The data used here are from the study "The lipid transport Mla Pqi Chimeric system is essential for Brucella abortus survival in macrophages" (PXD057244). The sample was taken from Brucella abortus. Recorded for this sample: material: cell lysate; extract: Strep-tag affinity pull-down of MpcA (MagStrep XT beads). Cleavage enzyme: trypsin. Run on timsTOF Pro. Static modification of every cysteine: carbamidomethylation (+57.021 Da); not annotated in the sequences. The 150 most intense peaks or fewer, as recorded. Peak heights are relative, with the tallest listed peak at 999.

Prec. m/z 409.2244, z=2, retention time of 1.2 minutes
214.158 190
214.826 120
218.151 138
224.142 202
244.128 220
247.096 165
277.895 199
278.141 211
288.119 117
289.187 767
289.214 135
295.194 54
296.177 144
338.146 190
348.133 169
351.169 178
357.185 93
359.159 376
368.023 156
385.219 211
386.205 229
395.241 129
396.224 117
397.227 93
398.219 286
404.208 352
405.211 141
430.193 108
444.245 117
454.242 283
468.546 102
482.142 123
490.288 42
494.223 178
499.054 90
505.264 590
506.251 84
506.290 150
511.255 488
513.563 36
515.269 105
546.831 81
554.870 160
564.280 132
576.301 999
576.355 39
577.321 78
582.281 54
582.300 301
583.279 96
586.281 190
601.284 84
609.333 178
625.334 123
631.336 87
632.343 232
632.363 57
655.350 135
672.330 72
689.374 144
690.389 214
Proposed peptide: QIATDAAK
ID confidence: very high
Theoretical neutral mass: 816.4341 Da; Precursor error: +0.1 ppm; Backbone bonds with an ion: 6 of 7; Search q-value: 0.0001; Source protein: 2-isopropylmalate synthase (leuA, Q57BV2); Taxon: Brucella abortus; Neutral mass: 816.434 Da; Order taken from the database: A7-K8
Fragment annotation: a2 = 214.158, y2 = 218.151, b2-H2O = 224.142, y5-H2O++ = 244.128, internal-ATD = 288.119, y3 = 289.187, internal-ATDA = 359.159, y4-H2O = 386.205, b4-H2O = 396.224, y4 = 404.208, y4 isotope = 405.211, y5 = 505.264, b5-H2O = 511.255, y6 = 576.301, b6-H2O = 582.281, b6-NH3 = 583.279, y7 = 689.374